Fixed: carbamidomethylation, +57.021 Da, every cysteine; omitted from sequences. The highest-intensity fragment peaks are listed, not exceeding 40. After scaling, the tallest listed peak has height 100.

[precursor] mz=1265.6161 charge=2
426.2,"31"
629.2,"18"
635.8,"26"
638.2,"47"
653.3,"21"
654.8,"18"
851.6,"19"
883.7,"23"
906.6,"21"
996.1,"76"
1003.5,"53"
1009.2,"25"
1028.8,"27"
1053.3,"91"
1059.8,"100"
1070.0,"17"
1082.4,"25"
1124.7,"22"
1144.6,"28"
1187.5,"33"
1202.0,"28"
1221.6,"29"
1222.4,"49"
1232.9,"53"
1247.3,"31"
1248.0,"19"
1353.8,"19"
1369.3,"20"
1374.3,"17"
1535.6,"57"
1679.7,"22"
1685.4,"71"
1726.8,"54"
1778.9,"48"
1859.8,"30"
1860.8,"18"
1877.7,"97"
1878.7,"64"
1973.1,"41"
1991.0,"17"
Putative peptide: FFDDPM(+15.99)LLELAKQDVVLNYPM(+15.99)
Estimated confidence: high, 90%
Mods: oxidation on M6 and oxidation on M21; Chemical formula: C116H176N24O35S2; Precursor error: +0.2 ppm; Matched intensity: 46%; Bond coverage: 9 of 20; Residues whose order the peaks leave open: F1-D4, P5-L8, L10-A11, K12-D14, Y19-M21
Peaks accounted for:
426.2,"31" <y3>
629.2,"18" <unassigned>
635.8,"26" <unassigned>
638.2,"47" <unassigned>
653.3,"21" <y5>
654.8,"18" <unassigned>
851.6,"19" <y7>
883.7,"23" <unassigned>
906.6,"21" <unassigned>
996.1,"76" <b17++>
1003.5,"53" <y17++>
1009.2,"25" <unassigned>
1028.8,"27" <unassigned>
1053.3,"91" <b18++>
1059.8,"100" <unassigned>
1070.0,"17" <unassigned>
1082.4,"25" <unassigned>
1124.7,"22" <b9>
1144.6,"28" <unassigned>
1187.5,"33" <unassigned>
1202.0,"28" <unassigned>
1221.6,"29" <unassigned>
1222.4,"49" <y10>
1232.9,"53" <unassigned>
1247.3,"31" <unassigned>
1248.0,"19" <unassigned>
1353.8,"19" <unassigned>
1369.3,"20" <unassigned>
1374.3,"17" <unassigned>
1535.6,"57" <y13>
1679.7,"22" <b14>
1685.4,"71" <unassigned>
1726.8,"54" <unassigned>
1778.9,"48" <b15>
1859.8,"30" <b16-H2O>
1860.8,"18" <unassigned>
1877.7,"97" <b16>
1878.7,"64" <b16 isotope>
1973.1,"41" <unassigned>
1991.0,"17" <b17>

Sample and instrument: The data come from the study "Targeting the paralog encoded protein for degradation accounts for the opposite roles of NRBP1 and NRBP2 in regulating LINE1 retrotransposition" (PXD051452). The sample was prepared from Homo sapiens. Recorded for this sample: strain: MCF-7; material: cells; extract: immunoprecipitate, in-gel trypsin digest. Enzyme used for proteolysis: trypsin. The fragment scans are low resolution (about ±0.5 m/z).